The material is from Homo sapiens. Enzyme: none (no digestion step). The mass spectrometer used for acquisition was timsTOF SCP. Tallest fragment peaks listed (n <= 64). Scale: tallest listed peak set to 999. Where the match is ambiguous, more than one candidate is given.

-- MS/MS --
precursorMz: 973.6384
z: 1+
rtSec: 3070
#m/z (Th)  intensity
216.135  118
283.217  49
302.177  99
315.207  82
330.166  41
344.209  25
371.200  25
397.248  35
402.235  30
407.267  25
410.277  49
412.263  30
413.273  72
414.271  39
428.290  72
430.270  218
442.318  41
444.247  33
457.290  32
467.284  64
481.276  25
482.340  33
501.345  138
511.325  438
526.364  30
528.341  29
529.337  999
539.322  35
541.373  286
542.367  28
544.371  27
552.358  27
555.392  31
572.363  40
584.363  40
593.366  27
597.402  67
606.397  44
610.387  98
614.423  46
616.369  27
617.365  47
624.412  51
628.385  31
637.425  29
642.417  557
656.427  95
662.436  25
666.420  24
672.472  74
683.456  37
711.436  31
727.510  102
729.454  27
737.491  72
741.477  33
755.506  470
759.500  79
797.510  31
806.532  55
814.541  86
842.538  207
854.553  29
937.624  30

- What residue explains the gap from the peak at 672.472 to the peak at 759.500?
  They sit 87.028 apart, and that matches serine (S) (residue mass 87.032).

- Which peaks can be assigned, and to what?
  544.37 [y5], 672.47 [y6], 759.50 [y7], 302.18 [b3], 430.27 [b4], 529.34 [b5], 642.42 [b6], 755.51 [b7], 842.54 [b8], 526.36 [y5-H2O], 741.48 [y7-H2O], 412.26 [b4-H2O], 511.33 [b5-H2O], 624.41 [b6-H2O], 737.49 [b7-H2O], 501.35 [a5], 614.42 [a6], 727.51 [a7], 814.54 [a8], 216.14 [SK internal], 315.21 [SKV internal], 413.27 [VLLS internal], 428.29 [ISKV internal], 414.27 [VLLS internal isotope]

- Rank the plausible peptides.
  1. TISKVLLSI [very strong]

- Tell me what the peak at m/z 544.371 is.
  The signal at m/z 544.371 is annotated y5: the last 5 residues (VLLSI), charge 1+.